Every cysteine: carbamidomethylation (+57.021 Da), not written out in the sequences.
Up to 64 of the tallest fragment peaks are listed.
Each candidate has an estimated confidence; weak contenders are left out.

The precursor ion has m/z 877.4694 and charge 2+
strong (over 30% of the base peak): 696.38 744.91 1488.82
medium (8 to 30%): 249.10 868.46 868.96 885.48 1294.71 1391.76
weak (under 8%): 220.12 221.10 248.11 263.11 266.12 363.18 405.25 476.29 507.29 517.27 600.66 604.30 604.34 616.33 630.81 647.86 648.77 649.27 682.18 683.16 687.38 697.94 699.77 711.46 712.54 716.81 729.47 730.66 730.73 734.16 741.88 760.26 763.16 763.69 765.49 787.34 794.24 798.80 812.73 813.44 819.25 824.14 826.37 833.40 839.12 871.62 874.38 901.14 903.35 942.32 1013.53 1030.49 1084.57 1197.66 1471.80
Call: QHPPPLAQPALSPASSR, probability 99%
Modified residues: none | Chemical formula: C77H124N24O23 | Mass error: -1.6 ppm | Bond coverage: 10 of 16 | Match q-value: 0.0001 | Taxon: Homo sapiens | Precursor neutral mass: 1752.924 Da | Stretches of unproven order: P9-L11, P13-R17
Labelled peaks: 517.27: y5, 604.30: y6, 885.48: y9, 1013.53: y10, 1084.57: y11, 1197.66: y12, 1294.71: y13, 647.86: y13++, 1391.76: y14, 696.38: y14++, 1488.82: y15, 744.91: y15++, 813.44: y16++, 266.12: b2, 363.18: b3, 687.38: y14-H2O++, 248.11: b2-H2O, 249.10: b2-NH3, 868.46: p-H2O++, 868.96: p-NH3++, 405.25: internal PPPL, 476.29: internal PPPLA, 507.29: internal PPLAQ, 604.34: internal PPPLAQ

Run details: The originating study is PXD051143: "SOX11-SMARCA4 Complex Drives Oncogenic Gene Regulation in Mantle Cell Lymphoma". The material is from Homo sapiens. Doxycycline and biotin 24 h; nuclear extracts pulled down on streptavidin magnetic beads, eluted in Laemmli buffer, trypsin digested; nanoLC C18 210 min gradient, Orbitrap Fusion Lumos DDA positive mode, CID ion trap MS2. Conditions of this sample: strain: JVM2; material: nuclear protein extract; genotype: BioID2-SOX11 fusion; treatment: doxycycline 0.1 ug/mL and biotin 50 uM; time: 24 h; extract: streptavidin pull-down of biotinylated proteins. Proteins were subjected to digestion with trypsin. Precursors were fragmented using HCD; instrument: Orbitrap Fusion Lumos.